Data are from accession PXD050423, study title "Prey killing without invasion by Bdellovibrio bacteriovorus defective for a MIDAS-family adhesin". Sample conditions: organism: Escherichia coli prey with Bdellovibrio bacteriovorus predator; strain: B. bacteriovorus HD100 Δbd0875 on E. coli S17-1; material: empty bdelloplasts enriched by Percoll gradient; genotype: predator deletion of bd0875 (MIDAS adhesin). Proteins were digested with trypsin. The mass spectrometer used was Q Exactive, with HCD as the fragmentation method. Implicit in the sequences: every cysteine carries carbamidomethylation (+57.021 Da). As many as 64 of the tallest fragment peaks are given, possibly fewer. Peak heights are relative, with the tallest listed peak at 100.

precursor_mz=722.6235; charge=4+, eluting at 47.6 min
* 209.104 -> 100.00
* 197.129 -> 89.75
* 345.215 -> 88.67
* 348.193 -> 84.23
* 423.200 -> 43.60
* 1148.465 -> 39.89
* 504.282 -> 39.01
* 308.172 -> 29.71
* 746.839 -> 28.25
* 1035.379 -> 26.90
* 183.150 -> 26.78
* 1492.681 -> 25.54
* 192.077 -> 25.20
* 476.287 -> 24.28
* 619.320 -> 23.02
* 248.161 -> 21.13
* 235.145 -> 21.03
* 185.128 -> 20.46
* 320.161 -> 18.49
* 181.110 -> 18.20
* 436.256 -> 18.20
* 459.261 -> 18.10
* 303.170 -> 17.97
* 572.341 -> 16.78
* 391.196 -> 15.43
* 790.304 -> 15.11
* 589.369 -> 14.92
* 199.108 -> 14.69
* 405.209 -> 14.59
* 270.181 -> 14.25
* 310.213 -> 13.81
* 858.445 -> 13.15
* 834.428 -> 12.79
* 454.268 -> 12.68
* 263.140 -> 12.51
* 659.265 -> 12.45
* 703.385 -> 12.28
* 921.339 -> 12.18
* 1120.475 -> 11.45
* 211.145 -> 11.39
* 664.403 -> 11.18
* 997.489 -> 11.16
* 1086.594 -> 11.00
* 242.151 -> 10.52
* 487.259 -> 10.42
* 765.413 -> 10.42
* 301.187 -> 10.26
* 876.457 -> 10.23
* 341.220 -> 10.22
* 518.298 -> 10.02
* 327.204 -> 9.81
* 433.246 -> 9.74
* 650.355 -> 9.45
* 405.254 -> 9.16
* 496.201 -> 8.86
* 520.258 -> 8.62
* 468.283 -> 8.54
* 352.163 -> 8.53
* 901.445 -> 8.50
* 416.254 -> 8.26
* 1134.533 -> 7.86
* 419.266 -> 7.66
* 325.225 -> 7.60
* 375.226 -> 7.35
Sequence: AHVDPVKEPIPVIPTCHYMMGGIPTK (99%)
Modifications: only the fixed ones
Elemental formula: C130H207N33O35S3
Calculated monoisotopic mass: 2886.4594 Da
Error: +1.9 ppm
Intensity explained: 47%
Cleavages seen: 16 of 25
Measured neutral mass: 2886.465 Da
Peptide ends: one end was not made by the enzyme
Residues whose order the peaks leave open: A1-H2, K7-E8, P11-I13, P14-C16, G21-I23, T25-K26
Peak labels:
* 209.104 -> 100.00 <b(2)>
* 197.129 -> 89.75 <?>
* 345.215 -> 88.67 <y(3)>
* 348.193 -> 84.23 <?>
* 423.200 -> 43.60 <b(4)>
* 1148.465 -> 39.89 <?>
* 504.282 -> 39.01 <?>
* 308.172 -> 29.71 <b(3)>
* 746.839 -> 28.25 <y(13)^2>
* 1035.379 -> 26.90 <?>
* 183.150 -> 26.78 <?>
* 1492.681 -> 25.54 <y(13)>
* 192.077 -> 25.20 <?>
* 476.287 -> 24.28 <?>
* 619.320 -> 23.02 <b(6)>
* 248.161 -> 21.13 <y(2)>
* 235.145 -> 21.03 <?>
* 185.128 -> 20.46 <?>
* 320.161 -> 18.49 <?>
* 181.110 -> 18.20 <a(2)>
* 436.256 -> 18.20 <?>
* 459.261 -> 18.10 <?>
* 303.170 -> 17.97 <?>
* 572.341 -> 16.78 <y(6)>
* 391.196 -> 15.43 <?>
* 790.304 -> 15.11 <int(PTCHYM)>
* 589.369 -> 14.92 <?>
* 199.108 -> 14.69 <?>
* 405.209 -> 14.59 <?>
* 270.181 -> 14.25 <?>
* 310.213 -> 13.81 <int(IPV)>
* 858.445 -> 13.15 <b(8)-H2O>
* 834.428 -> 12.79 <y(8)>
* 454.268 -> 12.68 <int(PVKE)>
* 263.140 -> 12.51 <?>
* 659.265 -> 12.45 <int(PTCHY)>
* 703.385 -> 12.28 <y(7)>
* 921.339 -> 12.18 <?>
* 1120.475 -> 11.45 <?>
* 211.145 -> 11.39 <?>
* 664.403 -> 11.18 <int(PVKEPI)>
* 997.489 -> 11.16 <y(9)>
* 1086.594 -> 11.00 <b(10)>
* 242.151 -> 10.52 <?>
* 487.259 -> 10.42 <b(9)^2>
* 765.413 -> 10.42 <?>
* 301.187 -> 10.26 <?>
* 876.457 -> 10.23 <b(8)>
* 341.220 -> 10.22 <?>
* 518.298 -> 10.02 <?>
* 327.204 -> 9.81 <y(3)-H2O>
* 433.246 -> 9.74 <?>
* 650.355 -> 9.45 <?>
* 405.254 -> 9.16 <?>
* 496.201 -> 8.86 <int(PTCH)>
* 520.258 -> 8.62 <b(5)>
* 468.283 -> 8.54 <int(KEPI)>
* 352.163 -> 8.53 <int(HVD)>
* 901.445 -> 8.50 <y(16)^2>
* 416.254 -> 8.26 <?>
* 1134.533 -> 7.86 <y(10)>
* 419.266 -> 7.66 <?>
* 325.225 -> 7.60 <int(PVK)>
* 375.226 -> 7.35 <?>